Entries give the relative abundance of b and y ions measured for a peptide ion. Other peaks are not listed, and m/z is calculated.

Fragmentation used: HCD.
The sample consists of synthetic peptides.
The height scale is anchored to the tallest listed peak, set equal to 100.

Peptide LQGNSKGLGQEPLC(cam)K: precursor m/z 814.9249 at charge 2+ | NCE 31
147.113 7 y1
242.150 28 b2
299.171 6 b3
307.143 60 y2
343.185 2 b7++
413.214 8 b4
420.228 7 y3
500.246 7 b5
517.280 100 y4
556.788 3 b11++
565.305 3 y10++
605.315 5 b12++
608.821 5 y11++
646.323 12 y5
661.857 2 b13++
665.843 5 y12++
685.363 10 b7
694.354 36 y13++
741.872 2 b14++
758.383 16 y14++
774.381 4 y6
798.447 14 b8
831.403 36 y7
944.487 11 y8
983.527 9 b10
1001.508 55 y9
1112.569 29 b11
1129.603 13 y10
1209.622 2 b12
1216.635 12 y11
1322.706 8 b13
1330.678 2 y12
1387.700 22 y13

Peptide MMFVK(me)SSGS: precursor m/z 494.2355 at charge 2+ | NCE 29
106.050 2 y1
163.071 1 y2
263.088 18 b2
363.195 2 y7++
410.157 5 b3
428.715 2 y8++
479.246 15 y5
578.314 20 y6
725.383 100 y7
825.400 1 b7
856.423 32 y8
882.421 2 b8

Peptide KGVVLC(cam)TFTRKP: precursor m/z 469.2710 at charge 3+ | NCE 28
116.071 94 y1
186.124 4 b2
244.166 4 y2
251.161 9 y4++
285.192 10 b3
324.695 16 y5++
375.219 14 y6++
384.261 34 b4
400.267 6 y3
455.234 26 y7++
497.345 64 b5
501.314 70 y4
511.776 19 y8++
561.310 29 y9++
581.824 7 b10++
610.845 16 y10++
639.355 100 y11++
645.871 36 b11++
648.383 70 y5
657.375 16 b6
749.430 69 y6
758.423 16 b7
909.461 27 y7
1022.545 10 y8
1162.640 4 b10